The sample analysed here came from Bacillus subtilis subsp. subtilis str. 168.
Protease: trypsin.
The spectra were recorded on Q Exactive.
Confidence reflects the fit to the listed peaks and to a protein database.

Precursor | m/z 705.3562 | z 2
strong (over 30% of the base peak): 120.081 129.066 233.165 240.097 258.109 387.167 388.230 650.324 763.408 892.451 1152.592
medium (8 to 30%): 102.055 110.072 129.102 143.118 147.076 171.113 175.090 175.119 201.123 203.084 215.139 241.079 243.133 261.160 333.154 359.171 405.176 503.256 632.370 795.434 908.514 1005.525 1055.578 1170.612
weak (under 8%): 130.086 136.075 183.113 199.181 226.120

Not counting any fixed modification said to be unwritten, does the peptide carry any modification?
No, none to report.

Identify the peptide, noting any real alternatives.
#1 EQFIEIFDVNR (confidence 0.99)

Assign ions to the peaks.
175.119 (y1); 388.230 (y3); 503.256 (y4); 650.324 (y5); 763.408 (y6); 892.451 (y7); 1005.525 (y8); 1152.592 (y9); 258.109 (b2); 405.176 (b3); 240.097 (b2-H2O); 241.079 (b2-NH3); 387.167 (b3-H2O); 102.055 (a1); 215.139 (int(IE-CO)); 233.165 (int(FI-CO)); 243.133 (int(IE)); 261.160 (int(FI)); 120.081 (imm F)

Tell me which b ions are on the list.
b2 and b3.

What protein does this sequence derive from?
Glutamate--tRNA ligase (gltX, P22250), residues 298 to 308.

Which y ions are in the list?
y1, y3, y4, y5, y6, y7, y8 and y9.